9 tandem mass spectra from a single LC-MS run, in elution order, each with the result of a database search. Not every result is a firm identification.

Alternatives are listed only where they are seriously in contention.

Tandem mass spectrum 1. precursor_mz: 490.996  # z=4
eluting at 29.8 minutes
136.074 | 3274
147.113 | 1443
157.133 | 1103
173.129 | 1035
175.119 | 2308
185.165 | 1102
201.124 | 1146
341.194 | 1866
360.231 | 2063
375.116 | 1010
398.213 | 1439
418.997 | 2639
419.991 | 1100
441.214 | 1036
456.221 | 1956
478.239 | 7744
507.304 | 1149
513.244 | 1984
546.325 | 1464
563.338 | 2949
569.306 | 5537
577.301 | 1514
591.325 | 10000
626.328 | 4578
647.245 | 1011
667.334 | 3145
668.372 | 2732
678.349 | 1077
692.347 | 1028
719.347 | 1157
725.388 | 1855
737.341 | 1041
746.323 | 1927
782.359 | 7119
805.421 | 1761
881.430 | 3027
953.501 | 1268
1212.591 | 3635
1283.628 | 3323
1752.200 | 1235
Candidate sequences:
1. YKGEVTASGDDLVIDGH[Carbamidomethyl]K, probability 0.50
2. YKGEVTASGDD[Carbamidomethyl]LVIDGHK, probability 0.15
Identified fragments for the first candidate:
136.074 | 3274 imm. Y
147.113 | 1443 y1
157.133 | 1103 unassigned
173.129 | 1035 unassigned
175.119 | 2308 unassigned
185.165 | 1102 unassigned
201.124 | 1146 unassigned
341.194 | 1866 y2
360.231 | 2063 unassigned
375.116 | 1010 internal SGDD
398.213 | 1439 y3
418.997 | 2639 unassigned
419.991 | 1100 unassigned
441.214 | 1036 unassigned
456.221 | 1956 unassigned
478.239 | 7744 unassigned
507.304 | 1149 unassigned
513.244 | 1984 y4
546.325 | 1464 unassigned
563.338 | 2949 unassigned
569.306 | 5537 unassigned
577.301 | 1514 b5
591.325 | 10000 unassigned
626.328 | 4578 y5
647.245 | 1011 unassigned
667.334 | 3145 unassigned
668.372 | 2732 unassigned
678.349 | 1077 b6
692.347 | 1028 unassigned
719.347 | 1157 unassigned
725.388 | 1855 unassigned
737.341 | 1041 unassigned
746.323 | 1927 unassigned
782.359 | 7119 unassigned
805.421 | 1761 unassigned
881.430 | 3027 unassigned
953.501 | 1268 y8
1212.591 | 3635 y11
1283.628 | 3323 y12
1752.200 | 1235 unassigned

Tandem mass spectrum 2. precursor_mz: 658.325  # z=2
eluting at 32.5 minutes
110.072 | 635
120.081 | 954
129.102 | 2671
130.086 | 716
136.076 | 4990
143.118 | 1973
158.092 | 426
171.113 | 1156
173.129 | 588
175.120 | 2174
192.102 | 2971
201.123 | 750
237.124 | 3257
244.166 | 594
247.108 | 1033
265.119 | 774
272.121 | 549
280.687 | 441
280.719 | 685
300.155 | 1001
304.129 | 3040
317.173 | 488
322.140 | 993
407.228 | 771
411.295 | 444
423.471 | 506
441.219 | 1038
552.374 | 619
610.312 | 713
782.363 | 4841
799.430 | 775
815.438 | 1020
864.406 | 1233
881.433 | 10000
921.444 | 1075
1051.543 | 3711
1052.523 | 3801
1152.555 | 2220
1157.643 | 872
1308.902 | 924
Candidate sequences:
1. YTGIVD[Carbamidomethyl]C[Carbamidomethyl]FKR, probability 0.75
Identified fragments:
110.072 | 635 unassigned
120.081 | 954 imm. F
129.102 | 2671 unassigned
130.086 | 716 unassigned
136.076 | 4990 imm. Y
143.118 | 1973 internal GI-CO
158.092 | 426 y1-NH3
171.113 | 1156 internal GI
173.129 | 588 unassigned
175.120 | 2174 y1
192.102 | 2971 unassigned
201.123 | 750 unassigned
237.124 | 3257 a2
244.166 | 594 unassigned
247.108 | 1033 b2-H2O
265.119 | 774 b2
272.121 | 549 unassigned
280.687 | 441 unassigned
280.719 | 685 unassigned
300.155 | 1001 unassigned
304.129 | 3040 b3-H2O
317.173 | 488 unassigned
322.140 | 993 b3
407.228 | 771 unassigned
411.295 | 444 unassigned
423.471 | 506 unassigned
441.219 | 1038 y6^2
552.374 | 619 unassigned
610.312 | 713 y4
782.363 | 4841 y5
799.430 | 775 unassigned
815.438 | 1020 unassigned
864.406 | 1233 y6-NH3
881.433 | 10000 y6
921.444 | 1075 unassigned
1051.543 | 3711 y8
1052.523 | 3801 unassigned
1152.555 | 2220 unassigned
1157.643 | 872 unassigned
1308.902 | 924 unassigned

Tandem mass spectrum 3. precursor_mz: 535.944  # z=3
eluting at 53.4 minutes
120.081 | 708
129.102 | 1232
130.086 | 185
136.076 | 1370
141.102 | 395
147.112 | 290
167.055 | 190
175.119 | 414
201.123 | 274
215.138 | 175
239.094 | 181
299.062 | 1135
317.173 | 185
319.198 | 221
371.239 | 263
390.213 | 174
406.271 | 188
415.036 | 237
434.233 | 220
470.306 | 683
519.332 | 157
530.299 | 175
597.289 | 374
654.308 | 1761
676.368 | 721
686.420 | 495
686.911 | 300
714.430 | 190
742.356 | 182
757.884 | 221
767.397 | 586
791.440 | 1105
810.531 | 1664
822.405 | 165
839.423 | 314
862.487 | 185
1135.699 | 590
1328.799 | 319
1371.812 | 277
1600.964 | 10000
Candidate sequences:
1. KTFIE[Carbamidomethyl]YLGYDTAK, probability 0.30
2. [Carbamidomethyl]-KTFIEYLGYDTAK, probability 0.25
3. K[Carbamidomethyl]TFIEYLGYDTAK, probability 0.10
Identified fragments for the first candidate:
120.081 | 708 imm. F
129.102 | 1232 y1-H2O
130.086 | 185 y1-NH3
136.076 | 1370 imm. Y
141.102 | 395 unassigned
147.112 | 290 y1
167.055 | 190 unassigned
175.119 | 414 unassigned
201.123 | 274 y2-NH3
215.138 | 175 unassigned
239.094 | 181 unassigned
299.062 | 1135 unassigned
317.173 | 185 unassigned
319.198 | 221 y3
371.239 | 263 unassigned
390.213 | 174 unassigned
406.271 | 188 unassigned
415.036 | 237 unassigned
434.233 | 220 y4
470.306 | 683 unassigned
519.332 | 157 unassigned
530.299 | 175 unassigned
597.289 | 374 y5
654.308 | 1761 y6
676.368 | 721 b5
686.420 | 495 unassigned
686.911 | 300 unassigned
714.430 | 190 unassigned
742.356 | 182 unassigned
757.884 | 221 unassigned
767.397 | 586 y7
791.440 | 1105 unassigned
810.531 | 1664 unassigned
822.405 | 165 b6-NH3
839.423 | 314 b6
862.487 | 185 unassigned
1135.699 | 590 unassigned
1328.799 | 319 unassigned
1371.812 | 277 unassigned
1600.964 | 10000 unassigned

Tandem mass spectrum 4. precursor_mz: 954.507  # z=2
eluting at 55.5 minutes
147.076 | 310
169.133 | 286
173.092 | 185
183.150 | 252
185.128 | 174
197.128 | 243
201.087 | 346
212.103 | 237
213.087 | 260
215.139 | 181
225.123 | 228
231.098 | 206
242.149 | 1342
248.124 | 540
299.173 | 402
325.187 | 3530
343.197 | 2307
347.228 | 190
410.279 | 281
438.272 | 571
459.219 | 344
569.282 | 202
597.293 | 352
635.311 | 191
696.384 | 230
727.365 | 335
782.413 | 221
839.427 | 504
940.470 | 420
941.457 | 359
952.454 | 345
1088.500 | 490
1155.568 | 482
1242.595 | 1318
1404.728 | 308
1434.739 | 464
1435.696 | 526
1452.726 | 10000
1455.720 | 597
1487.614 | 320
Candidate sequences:
1. IQTIPISTNTGSNSFLSK, probability 0.99
Identified fragments:
147.076 | 310 unassigned
169.133 | 286 unassigned
173.092 | 185 unassigned
183.150 | 252 unassigned
185.128 | 174 unassigned
197.128 | 243 internal TI-H2O
201.087 | 346 unassigned
212.103 | 237 unassigned
213.087 | 260 unassigned
215.139 | 181 internal TI
225.123 | 228 b2-NH3
231.098 | 206 unassigned
242.149 | 1342 b2
248.124 | 540 unassigned
299.173 | 402 unassigned
325.187 | 3530 b3-H2O
343.197 | 2307 b3
347.228 | 190 y3
410.279 | 281 unassigned
438.272 | 571 b4-H2O
459.219 | 344 unassigned
569.282 | 202 y11-H2O^2
597.293 | 352 unassigned
635.311 | 191 unassigned
696.384 | 230 unassigned
727.365 | 335 unassigned
782.413 | 221 unassigned
839.427 | 504 y8
940.470 | 420 y9
941.457 | 359 unassigned
952.454 | 345 unassigned
1088.500 | 490 unassigned
1155.568 | 482 y11
1242.595 | 1318 y12
1404.728 | 308 unassigned
1434.739 | 464 unassigned
1435.696 | 526 y14-NH3
1452.726 | 10000 y14
1455.720 | 597 unassigned
1487.614 | 320 unassigned

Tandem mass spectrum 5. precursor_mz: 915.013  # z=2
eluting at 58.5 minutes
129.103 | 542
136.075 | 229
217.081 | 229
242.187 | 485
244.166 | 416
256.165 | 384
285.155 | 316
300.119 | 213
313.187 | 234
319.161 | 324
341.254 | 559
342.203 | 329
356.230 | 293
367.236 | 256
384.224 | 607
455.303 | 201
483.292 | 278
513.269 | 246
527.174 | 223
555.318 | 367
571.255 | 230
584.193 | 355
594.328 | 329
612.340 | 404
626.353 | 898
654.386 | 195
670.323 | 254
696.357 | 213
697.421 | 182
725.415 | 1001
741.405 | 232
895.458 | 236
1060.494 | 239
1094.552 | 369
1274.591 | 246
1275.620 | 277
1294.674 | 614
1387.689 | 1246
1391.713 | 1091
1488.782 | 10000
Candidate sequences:
1. LKVPPSIAQFSQTLD[Carbamidomethyl]K, probability 0.40
Identified fragments:
129.103 | 542 y1-H2O
136.075 | 229 unassigned
217.081 | 229 unassigned
242.187 | 485 b2
244.166 | 416 unassigned
256.165 | 384 unassigned
285.155 | 316 unassigned
300.119 | 213 unassigned
313.187 | 234 internal IAQ
319.161 | 324 y2
341.254 | 559 b3
342.203 | 329 unassigned
356.230 | 293 unassigned
367.236 | 256 unassigned
384.224 | 607 unassigned
455.303 | 201 unassigned
483.292 | 278 unassigned
513.269 | 246 unassigned
527.174 | 223 unassigned
555.318 | 367 unassigned
571.255 | 230 unassigned
584.193 | 355 unassigned
594.328 | 329 internal PPSIAQ
612.340 | 404 unassigned
626.353 | 898 unassigned
654.386 | 195 unassigned
670.323 | 254 unassigned
696.357 | 213 y12^2
697.421 | 182 unassigned
725.415 | 1001 unassigned
741.405 | 232 unassigned
895.458 | 236 y7
1060.494 | 239 unassigned
1094.552 | 369 y9
1274.591 | 246 unassigned
1275.620 | 277 unassigned
1294.674 | 614 y11
1387.689 | 1246 unassigned
1391.713 | 1091 y12
1488.782 | 10000 y13

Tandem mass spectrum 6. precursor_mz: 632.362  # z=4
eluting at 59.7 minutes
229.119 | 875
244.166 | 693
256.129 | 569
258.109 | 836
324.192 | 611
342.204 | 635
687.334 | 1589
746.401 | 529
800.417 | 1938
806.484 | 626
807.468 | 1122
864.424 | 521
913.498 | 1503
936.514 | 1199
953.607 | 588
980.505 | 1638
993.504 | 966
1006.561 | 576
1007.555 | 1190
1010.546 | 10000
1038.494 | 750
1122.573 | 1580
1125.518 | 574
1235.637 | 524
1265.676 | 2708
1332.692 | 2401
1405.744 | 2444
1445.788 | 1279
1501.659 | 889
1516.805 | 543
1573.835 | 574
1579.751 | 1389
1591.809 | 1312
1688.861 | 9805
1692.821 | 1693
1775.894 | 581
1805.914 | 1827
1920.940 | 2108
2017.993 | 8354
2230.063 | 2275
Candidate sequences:
1. NKDKVH[Carbamidomethyl]DLDPLLAGPTAIITIPK, probability 0.10
2. NKDKVHDLD[Carbamidomethyl]PLLAGPTAIITIPK, probability 0.05
3. NKDKVHD[Carbamidomethyl]LDPLLAGPTAIITIPK, probability 0.05
4. NKD[Carbamidomethyl]KVHDLDPLLAGPTAIITIPK, probability 0.05
Identified fragments for the first candidate:
229.119 | 875 unassigned
244.166 | 693 y2
256.129 | 569 unassigned
258.109 | 836 unassigned
324.192 | 611 unassigned
342.204 | 635 unassigned
687.334 | 1589 unassigned
746.401 | 529 unassigned
800.417 | 1938 unassigned
806.484 | 626 unassigned
807.468 | 1122 unassigned
864.424 | 521 unassigned
913.498 | 1503 unassigned
936.514 | 1199 unassigned
953.607 | 588 y9
980.505 | 1638 unassigned
993.504 | 966 unassigned
1006.561 | 576 unassigned
1007.555 | 1190 unassigned
1010.546 | 10000 unassigned
1038.494 | 750 unassigned
1122.573 | 1580 b9
1125.518 | 574 unassigned
1235.637 | 524 unassigned
1265.676 | 2708 unassigned
1332.692 | 2401 b11
1405.744 | 2444 unassigned
1445.788 | 1279 b12
1501.659 | 889 unassigned
1516.805 | 543 b13
1573.835 | 574 b14
1579.751 | 1389 unassigned
1591.809 | 1312 unassigned
1688.861 | 9805 unassigned
1692.821 | 1693 unassigned
1775.894 | 581 unassigned
1805.914 | 1827 unassigned
1920.940 | 2108 unassigned
2017.993 | 8354 unassigned
2230.063 | 2275 unassigned

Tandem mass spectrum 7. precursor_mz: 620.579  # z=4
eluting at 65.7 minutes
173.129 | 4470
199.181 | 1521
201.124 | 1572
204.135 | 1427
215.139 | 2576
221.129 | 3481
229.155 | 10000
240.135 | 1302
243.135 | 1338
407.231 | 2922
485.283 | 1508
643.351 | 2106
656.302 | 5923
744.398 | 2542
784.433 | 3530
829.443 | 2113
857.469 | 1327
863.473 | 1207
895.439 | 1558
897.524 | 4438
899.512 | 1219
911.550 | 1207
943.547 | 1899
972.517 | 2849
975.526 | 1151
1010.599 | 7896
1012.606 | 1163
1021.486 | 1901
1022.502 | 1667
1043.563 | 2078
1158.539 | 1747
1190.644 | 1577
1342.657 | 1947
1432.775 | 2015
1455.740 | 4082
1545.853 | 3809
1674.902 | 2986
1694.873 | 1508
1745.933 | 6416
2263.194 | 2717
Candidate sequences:
1. SLQEYLAELELSKQELE[Carbamidomethyl]GSKK, probability 0.10
2. SLQEYLAELELSKQE[Carbamidomethyl]LEGSKK, probability 0.10
3. SLQEYLAELELSKQELEGSK[Carbamidomethyl]K, probability 0.10
4. SLQEYLAELELSKQELEGSKK[Carbamidomethyl], probability 0.05
Identified fragments for the first candidate:
173.129 | 4470 a2
199.181 | 1521 unassigned
201.124 | 1572 b2
204.135 | 1427 unassigned
215.139 | 2576 unassigned
221.129 | 3481 unassigned
229.155 | 10000 unassigned
240.135 | 1302 unassigned
243.135 | 1338 unassigned
407.231 | 2922 unassigned
485.283 | 1508 unassigned
643.351 | 2106 unassigned
656.302 | 5923 unassigned
744.398 | 2542 b13-NH3^2
784.433 | 3530 unassigned
829.443 | 2113 y7-H2O
857.469 | 1327 unassigned
863.473 | 1207 unassigned
895.439 | 1558 unassigned
897.524 | 4438 unassigned
899.512 | 1219 unassigned
911.550 | 1207 unassigned
943.547 | 1899 unassigned
972.517 | 2849 unassigned
975.526 | 1151 y8
1010.599 | 7896 unassigned
1012.606 | 1163 unassigned
1021.486 | 1901 unassigned
1022.502 | 1667 b17-NH3^2
1043.563 | 2078 unassigned
1158.539 | 1747 unassigned
1190.644 | 1577 y10
1342.657 | 1947 unassigned
1432.775 | 2015 y12
1455.740 | 4082 unassigned
1545.853 | 3809 y13
1674.902 | 2986 y14
1694.873 | 1508 unassigned
1745.933 | 6416 y15
2263.194 | 2717 unassigned

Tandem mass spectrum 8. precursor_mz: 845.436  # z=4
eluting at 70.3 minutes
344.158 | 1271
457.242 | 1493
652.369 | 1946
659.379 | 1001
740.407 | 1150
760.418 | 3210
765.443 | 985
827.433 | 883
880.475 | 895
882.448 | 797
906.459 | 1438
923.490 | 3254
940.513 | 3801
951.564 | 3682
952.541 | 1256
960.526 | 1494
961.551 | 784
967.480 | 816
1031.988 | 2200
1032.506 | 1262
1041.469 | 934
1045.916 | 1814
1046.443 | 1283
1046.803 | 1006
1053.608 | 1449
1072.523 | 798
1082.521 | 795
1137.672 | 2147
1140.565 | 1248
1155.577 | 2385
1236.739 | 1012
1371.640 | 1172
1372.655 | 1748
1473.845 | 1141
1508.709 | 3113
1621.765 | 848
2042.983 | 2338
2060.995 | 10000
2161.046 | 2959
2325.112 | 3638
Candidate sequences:
1. GNKLNNVSIIYTPVENLHTDGSMDIGTVTFK as its M+1 isotope, probability 0.90
Identified fragments:
344.158 | 1271 unassigned
457.242 | 1493 unassigned
652.369 | 1946 y6
659.379 | 1001 unassigned
740.407 | 1150 b7
760.418 | 3210 unassigned
765.443 | 985 y7
827.433 | 883 b8
880.475 | 895 y8
882.448 | 797 unassigned
906.459 | 1438 unassigned
923.490 | 3254 b9-NH3
940.513 | 3801 b9
951.564 | 3682 unassigned
952.541 | 1256 unassigned
960.526 | 1494 unassigned
961.551 | 784 unassigned
967.480 | 816 unassigned
1031.988 | 2200 unassigned
1032.506 | 1262 unassigned
1041.469 | 934 unassigned
1045.916 | 1814 unassigned
1046.443 | 1283 unassigned
1046.803 | 1006 unassigned
1053.608 | 1449 b10
1072.523 | 798 y20-H2O^2
1082.521 | 795 unassigned
1137.672 | 2147 unassigned
1140.565 | 1248 b21^2
1155.577 | 2385 y11
1236.739 | 1012 unassigned
1371.640 | 1172 y13
1372.655 | 1748 y13 isotope
1473.845 | 1141 unassigned
1508.709 | 3113 y14
1621.765 | 848 y15
2042.983 | 2338 y19-H2O
2060.995 | 10000 y19
2161.046 | 2959 unassigned
2325.112 | 3638 y21

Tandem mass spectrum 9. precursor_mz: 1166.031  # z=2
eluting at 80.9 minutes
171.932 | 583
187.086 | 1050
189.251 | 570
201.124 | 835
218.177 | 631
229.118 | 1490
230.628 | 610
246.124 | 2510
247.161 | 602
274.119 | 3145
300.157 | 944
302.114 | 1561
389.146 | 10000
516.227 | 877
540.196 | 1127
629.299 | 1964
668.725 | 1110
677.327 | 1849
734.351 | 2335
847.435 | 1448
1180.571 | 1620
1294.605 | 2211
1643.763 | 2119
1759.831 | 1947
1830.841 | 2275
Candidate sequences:
1. SWDLADYSVNADFIGHTGYIS, probability 0.90
Identified fragments:
171.932 | 583 unassigned
187.086 | 1050 unassigned
189.251 | 570 unassigned
201.124 | 835 y2-H2O
218.177 | 631 unassigned
229.118 | 1490 internal DL
230.628 | 610 unassigned
246.124 | 2510 a2
247.161 | 602 unassigned
274.119 | 3145 b2
300.157 | 944 internal DLA
302.114 | 1561 internal WD
389.146 | 10000 b3
516.227 | 877 unassigned
540.196 | 1127 unassigned
629.299 | 1964 unassigned
668.725 | 1110 unassigned
677.327 | 1849 y6
734.351 | 2335 y7
847.435 | 1448 y8
1180.571 | 1620 y11
1294.605 | 2211 y12
1643.763 | 2119 y15
1759.831 | 1947 unassigned
1830.841 | 2275 unassigned

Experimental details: Sample from Candida albicans. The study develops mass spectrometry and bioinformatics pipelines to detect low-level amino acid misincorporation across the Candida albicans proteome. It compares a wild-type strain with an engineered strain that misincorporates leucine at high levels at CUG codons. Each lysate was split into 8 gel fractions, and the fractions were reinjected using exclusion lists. Conditions of this sample: strain: T0; genotype: wild type; material: cells; medium: YPD; time: exponential phase (OD 1.0-1.5). Proteolysis was carried out with trypsin. Analysis was carried out on Q Exactive.